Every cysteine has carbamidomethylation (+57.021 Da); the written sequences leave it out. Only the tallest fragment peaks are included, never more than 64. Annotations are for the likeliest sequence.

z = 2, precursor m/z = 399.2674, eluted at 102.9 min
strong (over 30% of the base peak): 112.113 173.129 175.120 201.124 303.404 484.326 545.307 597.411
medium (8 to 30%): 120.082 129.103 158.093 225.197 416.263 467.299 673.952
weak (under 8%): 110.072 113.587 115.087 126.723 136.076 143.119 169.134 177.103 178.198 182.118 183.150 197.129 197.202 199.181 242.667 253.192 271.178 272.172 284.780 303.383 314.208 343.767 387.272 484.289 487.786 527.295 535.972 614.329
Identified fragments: 175.120 y_1 +R | 387.272 y_3 +VL | 484.326 y_4 +P | 242.667 y_4++ | 597.411 y_5 +L | 201.124 b_2 +SI | 314.208 b_3 +L | 158.093 y_1-NH3 | 271.178 y_2-NH3 | 467.299 y_4-NH3 | 173.129 a_2 | 169.134 int(PV-CO) | 197.129 int(PV)
Rank 1: SILPVLR
Certainty: 90%
Modifications: none
Molecular formula: C37H68N10O9
Intensity explained: 54%
Backbone bonds with an ion: 4 of 6
Residues the ladder does not order: S1-I2, V5-L6

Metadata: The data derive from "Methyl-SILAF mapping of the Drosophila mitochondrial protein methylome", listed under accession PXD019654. Source species: Drosophila melanogaster. The peptides result from digestion with trypsin. The spectra were recorded with HCD fragmentation.